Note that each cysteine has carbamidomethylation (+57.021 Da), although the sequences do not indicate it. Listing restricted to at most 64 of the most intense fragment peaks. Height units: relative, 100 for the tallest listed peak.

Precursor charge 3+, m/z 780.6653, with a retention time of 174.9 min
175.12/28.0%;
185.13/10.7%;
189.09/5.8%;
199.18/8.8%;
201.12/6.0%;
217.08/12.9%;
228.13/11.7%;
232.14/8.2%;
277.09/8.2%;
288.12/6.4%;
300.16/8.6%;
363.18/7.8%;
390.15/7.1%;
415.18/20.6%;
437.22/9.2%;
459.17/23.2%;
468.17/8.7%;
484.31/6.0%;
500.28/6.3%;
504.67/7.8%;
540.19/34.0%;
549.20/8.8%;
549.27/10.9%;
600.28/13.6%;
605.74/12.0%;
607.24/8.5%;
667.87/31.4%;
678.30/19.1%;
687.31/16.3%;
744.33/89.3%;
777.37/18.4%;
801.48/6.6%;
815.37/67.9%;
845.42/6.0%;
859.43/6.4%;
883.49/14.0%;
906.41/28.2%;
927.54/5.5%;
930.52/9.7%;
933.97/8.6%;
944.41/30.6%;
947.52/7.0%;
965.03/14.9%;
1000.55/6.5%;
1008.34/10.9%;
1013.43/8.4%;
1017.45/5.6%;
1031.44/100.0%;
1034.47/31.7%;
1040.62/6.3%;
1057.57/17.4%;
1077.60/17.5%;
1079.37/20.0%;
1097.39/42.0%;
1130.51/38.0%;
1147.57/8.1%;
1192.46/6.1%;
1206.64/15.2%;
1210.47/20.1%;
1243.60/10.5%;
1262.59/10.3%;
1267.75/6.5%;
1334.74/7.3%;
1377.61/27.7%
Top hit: M[Oxidation]ETTQGDCSALVSEAGSYFDR
How sure: 99%
Mods: oxidation on M1; Formula: C95H146N26O39S2; Matched intensity: 50%; Bond coverage: 12 of 20; Measured neutral mass: 2338.974 Da; Stretches of unproven order: M1-E2, T3-Q5, G6-A10, F19-D20
Marked peaks: 175.12 y1, 189.09 int(SE-CO), 217.08 int(SE), 277.09 b2, 288.12 int(SEA), 437.22 y3, 600.28 y4, 607.24 b5, 687.31 y5, 744.33 y6, 815.37 y7, 944.41 y8, 1008.34 b9-H2O, 1013.43 y9-H2O, 1031.44 y9, 1079.37 b10-H2O, 1097.39 b10, 1130.51 y10, 1192.46 b11-H2O, 1210.47 b11, 1243.60 y11
Likely also present: AIDDLQEVEWMGR, charge 2, m/z 781.37; its peaks: 185.13 b2, 232.14 y2, 300.16 b3, 363.18 y3, 415.18 b4, 678.30 y5, 777.37 y6, 906.41 y7, 1034.47 y8, 1377.61 y11

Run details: Conditions of this sample: organism: Synechococcus; treatment: cyanophage infection. Enzymatic digestion was performed using trypsin. MS instrument: Q Exactive | fragmentation: HCD.